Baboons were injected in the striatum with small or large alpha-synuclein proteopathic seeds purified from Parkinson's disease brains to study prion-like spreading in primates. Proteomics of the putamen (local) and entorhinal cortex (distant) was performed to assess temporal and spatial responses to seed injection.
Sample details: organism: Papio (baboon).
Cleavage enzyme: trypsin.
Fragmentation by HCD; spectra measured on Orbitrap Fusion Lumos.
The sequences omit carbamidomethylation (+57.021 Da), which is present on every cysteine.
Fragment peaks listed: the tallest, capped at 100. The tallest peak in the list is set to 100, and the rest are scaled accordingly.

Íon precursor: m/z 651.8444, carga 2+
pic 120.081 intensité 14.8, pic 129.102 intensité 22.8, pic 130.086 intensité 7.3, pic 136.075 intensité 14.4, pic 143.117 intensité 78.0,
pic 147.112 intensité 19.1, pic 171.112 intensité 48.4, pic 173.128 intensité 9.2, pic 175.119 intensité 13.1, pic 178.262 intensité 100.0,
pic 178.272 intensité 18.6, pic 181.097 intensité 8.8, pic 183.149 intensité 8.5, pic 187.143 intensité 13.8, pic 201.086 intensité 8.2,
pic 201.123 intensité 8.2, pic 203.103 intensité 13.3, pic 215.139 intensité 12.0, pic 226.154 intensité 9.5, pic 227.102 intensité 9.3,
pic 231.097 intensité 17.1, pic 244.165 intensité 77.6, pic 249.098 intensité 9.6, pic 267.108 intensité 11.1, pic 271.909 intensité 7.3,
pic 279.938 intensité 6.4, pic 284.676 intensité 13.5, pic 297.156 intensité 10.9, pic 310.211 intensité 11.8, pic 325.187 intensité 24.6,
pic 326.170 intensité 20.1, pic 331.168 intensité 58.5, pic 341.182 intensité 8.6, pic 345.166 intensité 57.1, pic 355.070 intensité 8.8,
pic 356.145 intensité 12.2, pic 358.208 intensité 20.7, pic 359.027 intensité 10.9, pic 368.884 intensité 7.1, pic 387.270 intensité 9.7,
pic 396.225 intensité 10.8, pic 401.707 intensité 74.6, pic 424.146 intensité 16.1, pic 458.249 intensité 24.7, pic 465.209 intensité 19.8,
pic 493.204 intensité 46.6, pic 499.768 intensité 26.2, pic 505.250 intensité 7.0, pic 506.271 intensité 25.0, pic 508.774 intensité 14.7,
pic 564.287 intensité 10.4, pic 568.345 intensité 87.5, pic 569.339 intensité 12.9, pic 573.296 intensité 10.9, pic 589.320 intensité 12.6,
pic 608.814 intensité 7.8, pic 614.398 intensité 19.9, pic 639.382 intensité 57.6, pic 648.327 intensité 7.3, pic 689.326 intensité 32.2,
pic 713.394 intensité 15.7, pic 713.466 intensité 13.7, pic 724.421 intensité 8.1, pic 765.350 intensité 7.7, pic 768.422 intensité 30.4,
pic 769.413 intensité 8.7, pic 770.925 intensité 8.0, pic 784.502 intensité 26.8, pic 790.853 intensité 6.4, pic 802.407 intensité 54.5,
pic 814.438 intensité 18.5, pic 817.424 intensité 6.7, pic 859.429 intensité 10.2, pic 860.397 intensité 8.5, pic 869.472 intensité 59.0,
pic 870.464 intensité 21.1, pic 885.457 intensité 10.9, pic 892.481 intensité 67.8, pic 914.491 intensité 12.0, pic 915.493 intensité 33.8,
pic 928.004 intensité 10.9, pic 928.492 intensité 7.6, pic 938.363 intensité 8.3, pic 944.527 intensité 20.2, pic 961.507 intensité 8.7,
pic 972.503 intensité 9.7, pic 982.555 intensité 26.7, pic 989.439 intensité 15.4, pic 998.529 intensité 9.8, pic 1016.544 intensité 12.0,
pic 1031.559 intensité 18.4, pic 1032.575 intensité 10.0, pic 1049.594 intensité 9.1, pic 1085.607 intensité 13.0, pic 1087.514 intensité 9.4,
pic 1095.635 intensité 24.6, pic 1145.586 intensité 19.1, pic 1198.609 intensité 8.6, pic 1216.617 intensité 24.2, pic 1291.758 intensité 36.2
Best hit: EAASCAVNLVLR - 90%
Mods: only the fixed ones
Calculated mass: 1301.6762 Da
Mass error: -1.5 ppm
Cleavages seen: 8 of 11
Protein: non-specific serine/threonine protein kinase (STK39, A0A2I3LR50)
Residues: 449-460
Neutral mass: 1301.674 Da
Residues the ladder does not order: E1-A2, N8-L9, V10-L11
Interpreted peaks: 175.119 (y1 +R), 387.270 (y3 +VL), 614.398 (y5 +NL), 713.466 (y6 +V), 784.502 (y7 +A), 944.527 (y8 +C), 1031.559 (y9 +S), 201.086 (b2 +EA)
Further peaks fit a co-eluting peptide: VAPEEHPVLLTEAPLNPK [z=3] - 147.112 (y1), 171.112 (b2), 244.165 (y2), 358.208 (y3), 568.345 (y5), 639.382 (y6), 768.422 (y7), 859.429 (b8), 869.472 (y8), 982.555 (y9), 1095.635 (y10), 1291.758 (y12)